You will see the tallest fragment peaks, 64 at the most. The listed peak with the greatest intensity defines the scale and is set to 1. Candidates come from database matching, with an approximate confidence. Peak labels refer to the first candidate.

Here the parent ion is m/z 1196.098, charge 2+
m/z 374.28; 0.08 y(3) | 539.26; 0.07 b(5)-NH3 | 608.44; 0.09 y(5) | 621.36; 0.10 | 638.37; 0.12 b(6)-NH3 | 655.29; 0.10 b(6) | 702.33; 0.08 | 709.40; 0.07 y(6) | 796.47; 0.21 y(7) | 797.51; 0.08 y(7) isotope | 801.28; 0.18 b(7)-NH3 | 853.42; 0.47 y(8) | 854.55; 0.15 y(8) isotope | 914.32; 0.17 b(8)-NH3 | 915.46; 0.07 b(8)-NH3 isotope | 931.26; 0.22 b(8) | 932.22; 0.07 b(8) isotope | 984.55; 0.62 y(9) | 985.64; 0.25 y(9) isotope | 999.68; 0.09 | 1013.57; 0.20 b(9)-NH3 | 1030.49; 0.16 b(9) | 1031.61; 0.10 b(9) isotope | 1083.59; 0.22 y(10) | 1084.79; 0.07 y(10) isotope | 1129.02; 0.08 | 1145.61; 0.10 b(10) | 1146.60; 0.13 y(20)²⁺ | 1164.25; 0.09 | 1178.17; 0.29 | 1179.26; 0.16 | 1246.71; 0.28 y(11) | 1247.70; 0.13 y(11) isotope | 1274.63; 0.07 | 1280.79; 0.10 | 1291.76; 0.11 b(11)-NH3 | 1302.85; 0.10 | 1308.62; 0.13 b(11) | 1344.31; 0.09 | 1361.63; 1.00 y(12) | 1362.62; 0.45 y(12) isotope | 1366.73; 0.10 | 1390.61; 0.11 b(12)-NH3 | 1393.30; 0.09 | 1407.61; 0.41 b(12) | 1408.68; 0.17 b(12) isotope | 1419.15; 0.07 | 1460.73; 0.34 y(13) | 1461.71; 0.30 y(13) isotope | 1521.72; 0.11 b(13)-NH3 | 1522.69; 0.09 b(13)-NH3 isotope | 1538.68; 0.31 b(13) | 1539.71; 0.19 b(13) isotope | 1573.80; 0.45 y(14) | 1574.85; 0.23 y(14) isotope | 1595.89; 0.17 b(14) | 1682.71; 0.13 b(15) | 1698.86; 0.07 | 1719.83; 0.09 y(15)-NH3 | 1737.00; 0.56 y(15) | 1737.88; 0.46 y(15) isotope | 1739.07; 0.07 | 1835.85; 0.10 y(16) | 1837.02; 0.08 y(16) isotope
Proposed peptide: VDNNLVYLVDYVMGSTYANLK
Certainty: 0.99
Close rivals: nothing close
Modified residues: none | Monoisotopic mass: 2390.1828 Da | Bonds covered: 14 of 20 | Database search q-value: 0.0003 | Measured neutral mass: 2390.181 Da | Residues the ladder does not order: D2-L5, Y17-A18, N19-K21

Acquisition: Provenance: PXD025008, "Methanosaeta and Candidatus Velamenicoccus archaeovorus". Sample details: run type: fraction series; organism: Methanosaeta and Candidatus Velamenicoccus archaeovorus (enrichment culture); material: cells; medium: methanogenic medium with limonene as carbon source; extract: 10 000 S pellet (10kS cells); fraction: gel slice 10. enzyme=trypsin. Spectra were recorded on LTQ Orbitrap Velos using CID fragmentation. Expect fragment mass errors of up to 0.5 m/z.